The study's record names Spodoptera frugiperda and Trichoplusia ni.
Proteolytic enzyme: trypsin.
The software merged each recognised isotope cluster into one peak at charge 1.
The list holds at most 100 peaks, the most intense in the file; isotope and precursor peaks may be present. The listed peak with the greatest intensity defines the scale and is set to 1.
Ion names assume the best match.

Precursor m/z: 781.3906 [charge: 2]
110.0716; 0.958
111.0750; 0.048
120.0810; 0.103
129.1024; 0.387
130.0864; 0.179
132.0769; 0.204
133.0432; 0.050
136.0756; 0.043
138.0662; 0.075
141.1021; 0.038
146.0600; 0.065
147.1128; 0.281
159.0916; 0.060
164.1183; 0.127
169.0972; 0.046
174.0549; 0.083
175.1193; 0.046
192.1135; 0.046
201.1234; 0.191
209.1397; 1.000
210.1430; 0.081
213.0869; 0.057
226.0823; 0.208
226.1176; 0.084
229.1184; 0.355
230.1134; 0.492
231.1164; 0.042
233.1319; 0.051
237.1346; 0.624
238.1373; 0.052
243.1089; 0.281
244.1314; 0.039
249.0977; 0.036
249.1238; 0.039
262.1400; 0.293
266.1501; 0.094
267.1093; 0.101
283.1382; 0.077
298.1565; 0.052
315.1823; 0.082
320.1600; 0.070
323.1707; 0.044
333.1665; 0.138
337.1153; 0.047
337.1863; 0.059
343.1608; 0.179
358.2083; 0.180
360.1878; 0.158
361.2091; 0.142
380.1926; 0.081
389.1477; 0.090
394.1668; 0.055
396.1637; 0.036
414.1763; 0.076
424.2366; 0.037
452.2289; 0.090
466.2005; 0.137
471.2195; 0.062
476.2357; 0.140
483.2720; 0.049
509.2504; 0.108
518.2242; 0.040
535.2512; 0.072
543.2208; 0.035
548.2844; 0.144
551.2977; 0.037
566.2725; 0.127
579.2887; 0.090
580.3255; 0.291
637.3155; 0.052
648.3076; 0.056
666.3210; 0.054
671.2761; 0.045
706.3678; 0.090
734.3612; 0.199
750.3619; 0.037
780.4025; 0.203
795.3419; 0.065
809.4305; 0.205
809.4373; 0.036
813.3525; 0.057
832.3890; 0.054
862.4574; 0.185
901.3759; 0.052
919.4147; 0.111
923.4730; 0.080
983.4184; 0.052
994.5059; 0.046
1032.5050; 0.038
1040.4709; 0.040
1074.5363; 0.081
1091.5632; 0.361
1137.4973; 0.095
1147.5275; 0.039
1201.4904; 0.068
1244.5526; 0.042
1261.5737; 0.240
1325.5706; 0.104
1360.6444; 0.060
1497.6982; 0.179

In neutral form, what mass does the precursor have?
By the relation M = (m/z − 1.00728) × 2, M is 1560.767 Da.

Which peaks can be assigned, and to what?
230.1134 is y2 +PN | 358.2083 is y3 +K | 809.4305 is y7 | 923.4730 is y9 +GG | 994.5059 is y10 +A | 1091.5632 is y11 +P | 229.1184 is b2 +VE | 343.1608 is b3 +N | 471.2195 is b4 +Q | 213.0869 is y2-NH3 | 1074.5363 is y11-NH3 | 832.3890 is b9-H2O | 201.1234 is a2 | 159.0916 is immonium W | 231.1164 is y2 isotope

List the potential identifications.
VENQPAGGPPAWKPN, very high